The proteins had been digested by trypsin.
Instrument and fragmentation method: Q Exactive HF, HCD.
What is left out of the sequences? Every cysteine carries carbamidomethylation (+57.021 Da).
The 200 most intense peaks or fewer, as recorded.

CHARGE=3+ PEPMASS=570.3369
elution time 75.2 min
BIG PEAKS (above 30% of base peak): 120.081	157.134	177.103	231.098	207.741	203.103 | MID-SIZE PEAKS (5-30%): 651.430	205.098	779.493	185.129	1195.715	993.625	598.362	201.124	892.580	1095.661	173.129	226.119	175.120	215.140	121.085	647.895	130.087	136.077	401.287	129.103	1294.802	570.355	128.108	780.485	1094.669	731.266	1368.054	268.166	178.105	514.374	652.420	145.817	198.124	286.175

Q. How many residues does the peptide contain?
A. 15 residues in total.

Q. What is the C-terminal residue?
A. Arginine, i.e. R.

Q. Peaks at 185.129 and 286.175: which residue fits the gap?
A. Difference 101.046, in line with threonine (T) (residue mass 101.048).

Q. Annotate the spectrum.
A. 175.120 = y1, 401.287 = y3, 514.374 = y4, 651.430 = y5, 779.493 = y6, 892.580 = y7, 993.625 = y8, 1094.669 = y9, 1195.715 = y10, 598.362 = y10++, 1294.802 = y11, 647.895 = y11++, 185.129 = b2, 286.175 = b3, 268.166 = b3-H2O, 157.134 = a2

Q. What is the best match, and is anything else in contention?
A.
1. AITEVTTTLQHILIR, probability 0.99

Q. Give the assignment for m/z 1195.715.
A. m/z: 1195.715 | Ion: y10 | Description: the last 10 residues (TTTLQHILIR), charge 1+